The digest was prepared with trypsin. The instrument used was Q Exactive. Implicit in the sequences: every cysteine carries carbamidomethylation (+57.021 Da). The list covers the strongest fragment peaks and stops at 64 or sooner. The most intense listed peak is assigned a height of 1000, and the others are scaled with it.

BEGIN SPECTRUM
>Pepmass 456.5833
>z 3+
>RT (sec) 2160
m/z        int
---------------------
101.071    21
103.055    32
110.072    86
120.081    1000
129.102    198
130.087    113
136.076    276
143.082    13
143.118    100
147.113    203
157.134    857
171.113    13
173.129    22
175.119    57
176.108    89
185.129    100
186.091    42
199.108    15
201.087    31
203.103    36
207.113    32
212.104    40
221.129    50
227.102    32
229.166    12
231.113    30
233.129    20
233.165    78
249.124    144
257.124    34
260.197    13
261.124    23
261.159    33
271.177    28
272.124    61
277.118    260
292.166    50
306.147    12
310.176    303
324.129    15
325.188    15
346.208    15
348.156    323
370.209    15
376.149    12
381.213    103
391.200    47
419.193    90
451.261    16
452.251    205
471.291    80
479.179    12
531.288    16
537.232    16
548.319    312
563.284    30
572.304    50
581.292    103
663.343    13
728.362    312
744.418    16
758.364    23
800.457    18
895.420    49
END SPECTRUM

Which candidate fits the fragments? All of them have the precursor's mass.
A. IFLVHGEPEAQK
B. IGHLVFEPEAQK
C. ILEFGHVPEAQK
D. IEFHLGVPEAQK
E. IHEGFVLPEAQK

The answer is IFLVHGEPEAQK, option A.

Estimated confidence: secure, 99%
Matched peaks: 147.113 y1 | 346.208 y3 | 572.304 y5 | 758.364 y7 | 895.420 y8 | 261.159 b2 | 129.102 y1-H2O | 130.087 y1-NH3 | 233.165 a2 | 324.129 int. HGE | 101.071 Q immonium | 110.072 H immonium | 120.081 F immonium
Another precursor seems to contribute: AIFEAAYK, 2+, precursor 456.75. Ions: 185.129 b2 | 310.176 y2 | 381.213 y3 | 452.251 y4 | 581.292 y5 | 728.362 y6